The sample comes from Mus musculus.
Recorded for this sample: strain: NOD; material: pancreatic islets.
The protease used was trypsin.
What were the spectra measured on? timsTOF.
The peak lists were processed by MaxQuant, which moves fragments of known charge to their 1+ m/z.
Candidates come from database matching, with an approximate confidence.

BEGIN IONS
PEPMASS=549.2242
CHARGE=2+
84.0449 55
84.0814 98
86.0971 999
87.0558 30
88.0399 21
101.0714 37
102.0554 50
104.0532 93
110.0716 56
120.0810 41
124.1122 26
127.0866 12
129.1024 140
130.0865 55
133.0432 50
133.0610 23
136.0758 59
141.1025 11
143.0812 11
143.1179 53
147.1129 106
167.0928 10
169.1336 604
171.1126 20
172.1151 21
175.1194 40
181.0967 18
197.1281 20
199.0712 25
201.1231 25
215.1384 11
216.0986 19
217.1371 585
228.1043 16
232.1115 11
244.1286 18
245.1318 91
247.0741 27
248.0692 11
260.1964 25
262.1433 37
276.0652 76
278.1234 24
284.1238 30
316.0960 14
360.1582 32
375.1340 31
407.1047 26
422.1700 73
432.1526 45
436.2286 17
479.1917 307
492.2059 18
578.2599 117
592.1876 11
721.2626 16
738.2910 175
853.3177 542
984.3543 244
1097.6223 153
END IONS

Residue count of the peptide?
Peptide length = 9 residues.

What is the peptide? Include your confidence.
{"IMDC(+57.02)VGC(+57.02)DK": "firm, 99%"}

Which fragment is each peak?
84.0814 K-NH3 immonium, 86.0971 L/I immonium, 88.0399 D immonium, 104.0532 M immonium, 129.1024 y1-H2O, 130.0865 y1-NH3, 133.0432 C(cam) immonium, 147.1129 y1, 217.1371 a2, 244.1286 y2-H2O, 245.1318 b2, 247.0741 int(MD), 248.0692 int(DC(+57.02)-CO), 276.0652 int(DC(+57.02)), 360.1582 b3, 375.1340 int(DC(+57.02)V), 407.1047 int(MDC(+57.02)), 422.1700 y3, 432.1526 int(DC(+57.02)VG), 479.1917 y4, 578.2599 y5, 721.2626 y6-NH3, 738.2910 y6, 853.3177 y7, 984.3543 y8

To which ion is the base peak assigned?
That's L/I immonium at m/z 86.0971, in other words the immonium ion of leucine or isoleucine.